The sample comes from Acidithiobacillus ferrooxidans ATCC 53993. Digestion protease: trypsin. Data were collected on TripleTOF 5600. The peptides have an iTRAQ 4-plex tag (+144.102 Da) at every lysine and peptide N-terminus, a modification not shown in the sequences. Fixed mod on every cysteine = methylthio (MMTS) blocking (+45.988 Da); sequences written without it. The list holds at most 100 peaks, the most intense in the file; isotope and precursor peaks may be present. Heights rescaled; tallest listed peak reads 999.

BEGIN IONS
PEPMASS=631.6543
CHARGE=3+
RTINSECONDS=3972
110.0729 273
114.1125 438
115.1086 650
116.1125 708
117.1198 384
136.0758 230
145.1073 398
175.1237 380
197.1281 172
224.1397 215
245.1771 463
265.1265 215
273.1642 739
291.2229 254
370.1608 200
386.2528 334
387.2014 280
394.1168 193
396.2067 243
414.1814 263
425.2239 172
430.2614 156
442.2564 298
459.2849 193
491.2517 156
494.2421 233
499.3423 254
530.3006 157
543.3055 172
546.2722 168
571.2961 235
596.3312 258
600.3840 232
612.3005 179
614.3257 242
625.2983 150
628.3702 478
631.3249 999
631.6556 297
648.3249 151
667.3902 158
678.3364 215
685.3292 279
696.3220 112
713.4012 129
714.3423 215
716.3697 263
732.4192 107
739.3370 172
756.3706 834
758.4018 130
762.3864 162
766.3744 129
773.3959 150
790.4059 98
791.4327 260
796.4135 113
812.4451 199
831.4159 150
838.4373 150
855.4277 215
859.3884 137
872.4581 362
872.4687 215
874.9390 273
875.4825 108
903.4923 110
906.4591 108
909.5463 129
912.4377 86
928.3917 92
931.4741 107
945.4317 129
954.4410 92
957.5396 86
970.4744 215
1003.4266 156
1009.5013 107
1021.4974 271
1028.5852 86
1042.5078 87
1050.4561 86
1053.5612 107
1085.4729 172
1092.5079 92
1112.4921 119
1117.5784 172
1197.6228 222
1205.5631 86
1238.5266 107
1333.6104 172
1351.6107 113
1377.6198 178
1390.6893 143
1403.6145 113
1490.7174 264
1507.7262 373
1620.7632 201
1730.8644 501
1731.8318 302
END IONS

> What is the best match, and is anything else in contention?
QLLEYDDVANEQRR (secure, 99%)

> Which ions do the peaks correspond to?
- reporter ion, 114.1125
- reporter ion, 115.1086
- reporter ion, 116.1125
- reporter ion, 117.1198
- immonium Y, 136.0758
- tag ion, 145.1073
- a1, 245.1771
- b1, 273.1642
- b2, 386.2528
- y6++, 387.2014
- y3-NH3, 442.2564
- y3, 459.2849
- y8++, 494.2421
- b3, 499.3423
- y4-NH3, 571.2961
- a4, 600.3840
- b4, 628.3702
- prec+++, 631.6556
- y5-NH3, 685.3292
- y6-NH3, 756.3706
- y6, 773.3959
- b5, 791.4327
- y7-NH3, 855.4277
- y7, 872.4687
- b6, 906.4591
- y8-NH3, 970.4744
- b7, 1021.4974
- y9-NH3, 1085.4729
- y11-NH3, 1377.6198
- y12, 1507.7262
- y13, 1620.7632

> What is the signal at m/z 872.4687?
The identity of the m/z 872.4687 peak is y7: the last 7 residues (VANEQRR), charge 1+.